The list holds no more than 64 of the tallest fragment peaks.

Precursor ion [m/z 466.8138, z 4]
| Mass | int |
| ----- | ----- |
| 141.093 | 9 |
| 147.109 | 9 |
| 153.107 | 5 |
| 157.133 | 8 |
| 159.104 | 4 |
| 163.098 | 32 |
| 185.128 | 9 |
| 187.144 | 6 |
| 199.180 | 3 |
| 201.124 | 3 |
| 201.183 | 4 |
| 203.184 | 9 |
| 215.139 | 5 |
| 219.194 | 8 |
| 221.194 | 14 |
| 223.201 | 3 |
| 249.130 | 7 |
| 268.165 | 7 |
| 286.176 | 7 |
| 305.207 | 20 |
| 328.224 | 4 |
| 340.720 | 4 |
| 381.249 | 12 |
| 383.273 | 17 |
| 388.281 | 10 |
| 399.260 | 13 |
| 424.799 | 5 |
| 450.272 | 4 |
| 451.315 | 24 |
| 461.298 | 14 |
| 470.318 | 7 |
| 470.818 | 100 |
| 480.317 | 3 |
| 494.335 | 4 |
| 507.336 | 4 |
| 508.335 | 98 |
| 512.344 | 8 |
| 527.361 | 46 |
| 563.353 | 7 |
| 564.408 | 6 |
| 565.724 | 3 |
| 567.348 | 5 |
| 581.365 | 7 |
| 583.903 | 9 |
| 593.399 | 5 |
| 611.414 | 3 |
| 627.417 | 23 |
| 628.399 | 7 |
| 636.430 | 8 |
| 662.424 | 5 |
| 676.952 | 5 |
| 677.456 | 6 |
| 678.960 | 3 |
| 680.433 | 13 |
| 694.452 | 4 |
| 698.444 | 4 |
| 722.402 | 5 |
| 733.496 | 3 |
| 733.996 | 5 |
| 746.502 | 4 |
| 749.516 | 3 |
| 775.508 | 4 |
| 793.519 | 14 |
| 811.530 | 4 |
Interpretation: LATIIVSLLK(+304.21)GK(+304.21)
Certainty: very high, 99%
PTMs: an iTRAQ 8-plex tag on K10 and an iTRAQ 8-plex tag on K12; Chemical formula: C73[13C]14H158N20[15N]2O21; Matched intensity: 64%; Backbone bonds with an ion: 10 of 11; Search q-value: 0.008; Source protein: Large ribosomal subunit protein uL13c (rpl13, A0A6B9XR19); Protein positions: 32-43; Protein's organism: Phaeodactylum tricornutum; Observed mass: 1863.226 Da; Residues whose order the peaks leave open: L1-A2
Peaks accounted for: a2 157.133 | b2 185.128 | TI-CO internal 187.144 | SL internal 201.124 | TI internal 215.139 | b3-H2O 268.165 | b3 286.176 | TII internal 328.224 | b4-H2O 381.249 | b4 399.260 | y1 451.315 | y3^2 470.818 | b5-H2O 494.335 | y2 508.335 | b5 512.344 | y4^2 527.361 | y5^2 583.903 | b6-H2O 593.399 | b6 611.414 | y6^2 627.417 | y7^2 676.952 | y7^2 isotope 677.456 | b10^2 678.960 | b7-H2O 680.433 | b7 698.444 | y8^2 733.496 | y8^2 isotope 733.996 | SLLK(+304.21) internal 746.502 | b8-H2O 793.519 | b8 811.530

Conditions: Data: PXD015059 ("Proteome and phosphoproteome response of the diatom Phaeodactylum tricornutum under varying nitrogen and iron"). The sample material stems from Phaeodactylum tricornutum. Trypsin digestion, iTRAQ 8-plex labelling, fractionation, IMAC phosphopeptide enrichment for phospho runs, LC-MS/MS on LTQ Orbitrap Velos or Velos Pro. The sample: material: cells. Cleaved with trypsin. Instrument of acquisition: LTQ Orbitrap Velos.